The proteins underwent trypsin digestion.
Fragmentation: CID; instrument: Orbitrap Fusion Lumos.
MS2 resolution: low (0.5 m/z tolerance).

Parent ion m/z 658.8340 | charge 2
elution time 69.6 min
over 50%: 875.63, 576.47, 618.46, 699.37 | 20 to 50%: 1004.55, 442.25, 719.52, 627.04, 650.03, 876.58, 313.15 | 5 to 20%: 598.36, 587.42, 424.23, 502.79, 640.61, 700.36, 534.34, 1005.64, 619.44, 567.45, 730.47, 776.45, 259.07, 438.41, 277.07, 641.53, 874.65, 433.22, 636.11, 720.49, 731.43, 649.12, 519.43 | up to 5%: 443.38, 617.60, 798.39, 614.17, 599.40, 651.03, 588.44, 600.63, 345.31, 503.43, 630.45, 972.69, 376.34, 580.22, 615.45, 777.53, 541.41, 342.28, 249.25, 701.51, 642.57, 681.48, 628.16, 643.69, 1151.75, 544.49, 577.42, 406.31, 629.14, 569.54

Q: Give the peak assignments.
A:
313.15 → y2
442.25 → y3
541.41 → y4
598.36 → y5
699.37 → y6
798.39 → y7
519.43 → b3
618.46 → b4
719.52 → b5
776.45 → b6
875.63 → b7
1004.55 → b8
1151.75 → b9
424.23 → y3-H2O
580.22 → y5-H2O
650.03 → p-H2O++
443.38 → y3 M+1
599.40 → y5 M+1
619.44 → b4 M+1
700.36 → y6 M+1
720.49 → b5 M+1
777.53 → b6 M+1
876.58 → b7 M+1
1005.64 → b8 M+1

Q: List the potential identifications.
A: (tmt)-STTVTGVEM(ox)F, firm, 99%

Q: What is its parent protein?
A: Elongation factor Tu (tuf, P33171), residues 263 to 272.

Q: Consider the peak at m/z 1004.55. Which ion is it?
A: For m/z 1004.55, the assignment is b8: the first 8 residues (STTVTGVE), charge 1+.

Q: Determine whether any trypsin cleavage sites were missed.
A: No.

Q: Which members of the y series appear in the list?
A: y2, y3, y4, y5, y6 and y7.